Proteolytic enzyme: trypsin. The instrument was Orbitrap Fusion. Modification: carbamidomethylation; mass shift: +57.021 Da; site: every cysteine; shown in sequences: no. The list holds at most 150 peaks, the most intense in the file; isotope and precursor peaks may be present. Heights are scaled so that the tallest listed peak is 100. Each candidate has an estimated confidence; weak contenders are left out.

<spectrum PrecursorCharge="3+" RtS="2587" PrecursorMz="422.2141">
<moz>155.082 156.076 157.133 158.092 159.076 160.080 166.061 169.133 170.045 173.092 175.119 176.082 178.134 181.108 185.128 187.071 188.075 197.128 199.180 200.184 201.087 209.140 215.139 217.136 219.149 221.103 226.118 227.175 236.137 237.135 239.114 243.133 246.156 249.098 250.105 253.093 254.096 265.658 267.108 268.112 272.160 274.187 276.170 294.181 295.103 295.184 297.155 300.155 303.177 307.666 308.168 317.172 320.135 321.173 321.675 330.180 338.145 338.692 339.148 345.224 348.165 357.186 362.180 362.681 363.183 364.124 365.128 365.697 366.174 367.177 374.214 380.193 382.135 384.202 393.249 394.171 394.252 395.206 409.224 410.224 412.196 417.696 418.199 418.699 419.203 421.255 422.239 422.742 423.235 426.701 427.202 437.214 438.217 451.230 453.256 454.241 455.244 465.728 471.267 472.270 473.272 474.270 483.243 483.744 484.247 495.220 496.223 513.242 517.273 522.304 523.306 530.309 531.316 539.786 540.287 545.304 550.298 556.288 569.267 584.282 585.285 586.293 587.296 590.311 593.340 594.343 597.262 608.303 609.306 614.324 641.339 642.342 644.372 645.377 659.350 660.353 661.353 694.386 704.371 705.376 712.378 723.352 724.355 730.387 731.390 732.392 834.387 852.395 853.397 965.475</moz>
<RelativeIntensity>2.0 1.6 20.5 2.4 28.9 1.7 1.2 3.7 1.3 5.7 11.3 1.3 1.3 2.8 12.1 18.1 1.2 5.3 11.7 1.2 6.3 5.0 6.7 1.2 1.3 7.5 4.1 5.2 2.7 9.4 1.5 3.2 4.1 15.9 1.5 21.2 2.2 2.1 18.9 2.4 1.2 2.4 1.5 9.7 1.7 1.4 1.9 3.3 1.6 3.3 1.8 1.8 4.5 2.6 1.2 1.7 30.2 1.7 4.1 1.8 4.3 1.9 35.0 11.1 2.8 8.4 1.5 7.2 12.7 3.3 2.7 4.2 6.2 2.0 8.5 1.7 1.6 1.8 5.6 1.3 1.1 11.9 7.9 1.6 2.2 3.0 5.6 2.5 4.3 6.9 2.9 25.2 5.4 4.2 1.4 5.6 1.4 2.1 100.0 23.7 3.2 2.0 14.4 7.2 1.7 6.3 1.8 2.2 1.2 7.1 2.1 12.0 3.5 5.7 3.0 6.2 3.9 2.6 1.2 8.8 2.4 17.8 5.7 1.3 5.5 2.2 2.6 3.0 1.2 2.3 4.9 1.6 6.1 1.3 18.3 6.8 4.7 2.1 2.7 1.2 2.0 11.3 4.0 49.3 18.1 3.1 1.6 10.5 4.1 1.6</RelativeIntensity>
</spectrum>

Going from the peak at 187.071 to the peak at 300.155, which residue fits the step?
The match is leucine or isoleucine (L/I): gap 113.084, residue mass 113.084.

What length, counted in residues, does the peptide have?
11 residues in total.

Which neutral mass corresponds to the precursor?
1263.620 Da, found by subtracting 1.00728 from the m/z and multiplying the difference by 3.

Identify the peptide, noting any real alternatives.
GEILEHDPQAR
Est. probability: 99%

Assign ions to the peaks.
471.267 y4, 362.180 y6++, 159.076 a2, 472.270 y4 isotope, 253.093 internal HD, 267.108 internal EH, 187.071 b2, 586.293 y5, 249.098 internal EH-H2O, 483.243 y8++, 417.696 y7-H2O++, 199.180 internal IL-CO, 723.352 y6, 175.119 y1, 362.681 y6++ isotope, 852.395 y7, 364.124 internal EHD-H2O, 418.199 y7-H2O++ isotope, 483.744 y8++ isotope, 426.701 y7++, 215.139 internal EI-CO, 495.220 internal LEHD, 382.135 internal EHD, 587.296 y5 isotope, 539.786 y9++, 454.241 y4-NH3, 227.175 internal IL, 380.193 internal LEH, 226.118 internal PQ, 853.397 y7 isotope, 246.156 y2, 724.355 y6 isotope, 300.155 b3, 243.133 internal EI, 473.272 y4 2nd isotope, 540.287 y9++ isotope, 427.202 y7++ isotope, 363.183 y6++ 2nd isotope, 374.214 y3, 236.137 y4++, 158.092 y1-NH3, 268.112 internal EH isotope, 254.096 internal HD isotope, 297.155 internal PQA, 357.186 y3-NH3, 496.223 internal LEHD isotope, 160.080 a2 isotope, 484.247 y8++ 2nd isotope, 965.475 y8, 834.387 y7-H2O, 418.699 y7-H2O++ 2nd isotope, 365.128 internal EHD-H2O isotope, 239.114 internal EH-CO, 455.244 y4-NH3 isotope, 453.256 y4-H2O, 200.184 internal IL-CO isotope, 569.267 y5-NH3, 188.075 b2 isotope, 272.160 a3
Probably co-isolated: IAEHVFK (2+, m/z 422.24): 185.128 b2, 294.181 y2, 393.249 y3, 451.230 b4, 530.309 y4, 550.298 b5, 659.350 y5, 730.387 y6